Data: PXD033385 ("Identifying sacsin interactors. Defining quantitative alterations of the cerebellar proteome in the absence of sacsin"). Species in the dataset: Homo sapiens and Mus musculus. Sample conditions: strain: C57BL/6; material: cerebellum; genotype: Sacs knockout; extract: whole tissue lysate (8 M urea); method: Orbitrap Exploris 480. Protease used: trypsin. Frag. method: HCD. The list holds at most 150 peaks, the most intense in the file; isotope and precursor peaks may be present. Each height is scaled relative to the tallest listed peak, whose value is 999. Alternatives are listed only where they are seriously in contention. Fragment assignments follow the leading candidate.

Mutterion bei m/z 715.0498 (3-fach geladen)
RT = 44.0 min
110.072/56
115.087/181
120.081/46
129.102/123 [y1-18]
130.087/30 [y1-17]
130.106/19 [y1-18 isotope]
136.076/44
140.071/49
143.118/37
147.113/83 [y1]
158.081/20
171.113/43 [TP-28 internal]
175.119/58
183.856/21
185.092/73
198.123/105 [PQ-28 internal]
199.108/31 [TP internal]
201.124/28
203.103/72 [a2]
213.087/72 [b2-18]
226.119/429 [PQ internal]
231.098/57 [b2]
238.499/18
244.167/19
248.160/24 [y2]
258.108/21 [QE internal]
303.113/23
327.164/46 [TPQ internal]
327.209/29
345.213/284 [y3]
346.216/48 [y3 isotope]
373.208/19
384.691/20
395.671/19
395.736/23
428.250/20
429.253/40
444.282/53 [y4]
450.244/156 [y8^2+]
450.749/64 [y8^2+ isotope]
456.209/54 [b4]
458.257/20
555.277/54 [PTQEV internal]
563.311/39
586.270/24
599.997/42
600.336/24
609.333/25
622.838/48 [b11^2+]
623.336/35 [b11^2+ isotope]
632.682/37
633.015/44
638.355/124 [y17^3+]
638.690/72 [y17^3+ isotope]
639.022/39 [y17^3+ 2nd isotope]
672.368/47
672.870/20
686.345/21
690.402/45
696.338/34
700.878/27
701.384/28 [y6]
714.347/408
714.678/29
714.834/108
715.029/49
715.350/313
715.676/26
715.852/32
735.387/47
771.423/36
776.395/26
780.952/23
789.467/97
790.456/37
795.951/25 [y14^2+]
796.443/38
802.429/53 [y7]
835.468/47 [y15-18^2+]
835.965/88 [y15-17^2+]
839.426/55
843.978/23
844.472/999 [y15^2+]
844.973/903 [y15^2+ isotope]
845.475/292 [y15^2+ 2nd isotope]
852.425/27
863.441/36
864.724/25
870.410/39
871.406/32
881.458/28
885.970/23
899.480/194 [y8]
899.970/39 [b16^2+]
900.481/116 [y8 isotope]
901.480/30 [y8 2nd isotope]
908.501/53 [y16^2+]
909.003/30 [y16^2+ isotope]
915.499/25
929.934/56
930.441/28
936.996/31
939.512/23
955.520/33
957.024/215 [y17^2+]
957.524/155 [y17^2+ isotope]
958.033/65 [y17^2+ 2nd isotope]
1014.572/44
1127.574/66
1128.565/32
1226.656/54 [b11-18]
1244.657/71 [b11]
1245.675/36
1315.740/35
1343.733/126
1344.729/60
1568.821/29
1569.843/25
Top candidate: ETPQPPRLPEVPTQEVPTK, firm
Formula: C95H155N25O31 | Calculated monoisotopic mass: 2142.1321 Da | Explained intensity: 62% | Source protein: Centrosomal protein of 170 kDa protein B (Cep170b, Q80U49) | Residues: 232-250 | Species: Mus musculus | Stretches of unproven order: E1-T2, P6-V11, Q14-E15